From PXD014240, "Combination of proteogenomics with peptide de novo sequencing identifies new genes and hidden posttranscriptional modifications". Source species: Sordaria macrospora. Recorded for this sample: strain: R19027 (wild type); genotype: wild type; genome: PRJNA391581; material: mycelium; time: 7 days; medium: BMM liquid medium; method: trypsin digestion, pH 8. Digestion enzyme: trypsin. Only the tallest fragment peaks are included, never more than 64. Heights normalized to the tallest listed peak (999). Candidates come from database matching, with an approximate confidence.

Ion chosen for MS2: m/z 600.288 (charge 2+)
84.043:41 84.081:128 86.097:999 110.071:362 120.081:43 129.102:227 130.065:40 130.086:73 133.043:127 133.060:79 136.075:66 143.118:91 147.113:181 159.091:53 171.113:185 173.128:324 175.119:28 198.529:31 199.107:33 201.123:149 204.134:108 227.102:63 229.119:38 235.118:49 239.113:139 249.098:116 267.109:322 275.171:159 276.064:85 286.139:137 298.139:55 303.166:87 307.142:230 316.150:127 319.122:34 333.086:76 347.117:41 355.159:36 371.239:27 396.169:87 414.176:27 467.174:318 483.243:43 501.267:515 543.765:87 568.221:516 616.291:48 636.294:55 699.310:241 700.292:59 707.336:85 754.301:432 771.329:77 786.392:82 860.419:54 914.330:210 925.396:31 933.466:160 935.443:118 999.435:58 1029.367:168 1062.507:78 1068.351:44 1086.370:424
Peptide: HEFGLDPEAGK
Probability correct: 0.99
Alternative assignments: none
Modified residues: none; Monoisotopic mass: 1198.5619 Da; Explained intensity: 54%; Protein: Exo-1,4-beta-D-glucosaminidase (SMACR_05835, A0A8S8ZJT7); Location: 114-124; Protein's organism: Sordaria macrospora; Order not fixed by the main ion series: G4-L5, P7-E8
Interpreted peaks:
84.043 41 imm E-H2O
84.081 128 imm K-NH3
86.097 999 imm L/I
110.071 362 imm H
120.081 43 imm F
129.102 227 y1-H2O
130.065 40 ?
130.086 73 y1-NH3
133.043 127 ?
133.060 79 ?
136.075 66 ?
143.118 91 int(GL-CO)
147.113 181 y1
159.091 53 ?
171.113 185 int(GL)
173.128 324 ?
175.119 28 ?
198.529 31 ?
199.107 33 int(PE-CO)
201.123 149 int(LD-CO)
204.134 108 y2
227.102 63 int(PE)
229.119 38 int(LD)
235.118 49 ?
239.113 139 a2
249.098 116 b2-H2O
267.109 322 b2
275.171 159 y3
276.064 85 ?
286.139 137 int(GLD)
298.139 55 int(PEA)
303.166 87 ?
307.142 230 ?
316.150 127 ?
319.122 34 ?
333.086 76 ?
347.117 41 ?
355.159 36 int(PEAG)
371.239 27 ?
396.169 87 b3-H2O
414.176 27 b3
467.174 318 ?
483.243 43 ?
501.267 515 y5
543.765 87 ?
568.221 516 ?
616.291 48 y6
636.294 55 ?
699.310 241 b6
700.292 59 ?
707.336 85 ?
754.301 432 ?
771.329 77 ?
786.392 82 y8
860.419 54 ?
914.330 210 ?
925.396 31 b8
933.466 160 y9
935.443 118 ?
999.435 58 ?
1029.367 168 ?
1062.507 78 y10
1068.351 44 ?
1086.370 424 ?